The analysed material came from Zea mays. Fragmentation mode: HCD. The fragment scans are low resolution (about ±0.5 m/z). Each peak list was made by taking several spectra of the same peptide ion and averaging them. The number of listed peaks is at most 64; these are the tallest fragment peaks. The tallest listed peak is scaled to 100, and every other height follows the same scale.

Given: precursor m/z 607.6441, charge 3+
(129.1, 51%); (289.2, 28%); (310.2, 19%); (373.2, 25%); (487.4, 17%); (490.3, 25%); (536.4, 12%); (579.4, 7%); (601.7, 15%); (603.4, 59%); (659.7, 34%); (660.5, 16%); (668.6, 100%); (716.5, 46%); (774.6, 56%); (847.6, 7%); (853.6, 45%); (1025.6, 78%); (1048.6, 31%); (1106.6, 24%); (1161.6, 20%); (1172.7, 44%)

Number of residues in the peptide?
The peptide has 16 residues.

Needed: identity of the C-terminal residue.
Arginine, symbol R.

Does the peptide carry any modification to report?
Nope.

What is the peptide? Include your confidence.
1) GSEVIYFGDHLLSDLR [firm, 99%]

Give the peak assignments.
490.3,y4
603.4,y5
716.5,y6
853.6,y7
1025.6,y9
1172.7,y10
668.6,y11 2+
774.6,y13 2+
373.2,b4
601.7,prec-H2O 3+

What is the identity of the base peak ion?
What appears at m/z 668.6 is y11 2+, namely the last 11 residues (YFGDHLLSDLR), charge 2+.

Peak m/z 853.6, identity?
Peak m/z 853.6 -> y7: the last 7 residues (HLLSDLR), charge 1+.

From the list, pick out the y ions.
y4, y5, y6, y7, y9, y10, y11 and y13.

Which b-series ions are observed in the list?
b4.